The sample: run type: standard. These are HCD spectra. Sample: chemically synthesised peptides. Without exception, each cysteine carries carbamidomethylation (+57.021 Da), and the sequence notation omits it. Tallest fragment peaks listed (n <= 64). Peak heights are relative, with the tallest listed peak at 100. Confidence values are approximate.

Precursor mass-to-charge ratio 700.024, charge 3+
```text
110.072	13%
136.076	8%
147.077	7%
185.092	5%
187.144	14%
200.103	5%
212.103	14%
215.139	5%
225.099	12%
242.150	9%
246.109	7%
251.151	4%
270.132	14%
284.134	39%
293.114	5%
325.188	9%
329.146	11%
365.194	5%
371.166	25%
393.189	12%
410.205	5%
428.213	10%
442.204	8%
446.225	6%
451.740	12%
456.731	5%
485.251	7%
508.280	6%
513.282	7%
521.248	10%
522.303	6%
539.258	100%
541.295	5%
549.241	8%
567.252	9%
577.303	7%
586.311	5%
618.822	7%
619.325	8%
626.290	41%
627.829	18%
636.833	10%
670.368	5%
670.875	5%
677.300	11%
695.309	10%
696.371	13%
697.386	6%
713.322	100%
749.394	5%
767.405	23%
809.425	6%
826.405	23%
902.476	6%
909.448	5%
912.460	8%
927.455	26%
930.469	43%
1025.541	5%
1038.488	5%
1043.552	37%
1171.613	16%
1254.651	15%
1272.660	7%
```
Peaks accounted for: 110.072 -> imm. H; 136.076 -> imm. Y; 147.077 -> y1; 185.092 -> internal SP; 187.144 -> internal TL-CO; 215.139 -> internal TL; 225.099 -> internal SH; 242.150 -> internal LQ; 246.109 -> b3; 251.151 -> internal LH; 270.132 -> y5²⁺; 284.134 -> y2; 329.146 -> b4-H2O; 371.166 -> y3; 393.189 -> internal PASH; 428.213 -> b5-H2O; 442.204 -> y4; 446.225 -> b5; 456.731 -> b9-H2O²⁺; 485.251 -> internal LHAY; 521.248 -> y5-H2O; 539.258 -> y5; 541.295 -> b6-H2O; 577.303 -> b11-H2O²⁺; 586.311 -> b11²⁺; 626.290 -> y6; 627.829 -> b12-H2O²⁺; 636.833 -> b12²⁺; 695.309 -> y7-H2O; 696.371 -> b7; 713.322 -> y7; 749.394 -> b8-H2O; 767.405 -> b8; 826.405 -> y8; 902.476 -> a9; 909.448 -> y9-H2O; 912.460 -> b9-H2O; 927.455 -> y9; 930.469 -> b9; 1025.541 -> b10-H2O; 1038.488 -> y10-NH3; 1043.552 -> b10; 1171.613 -> b11; 1254.651 -> b12-H2O; 1272.660 -> b12
Peptide call: SGTTVLHAYLQTLSSPASHQ, 0.99
Modifications: none
Monoisotopic mass: 2097.0491 Da
Measured neutral mass: 2097.050 Da
Residues whose order the peaks leave open: S1-T3, T4-V5, L6-H7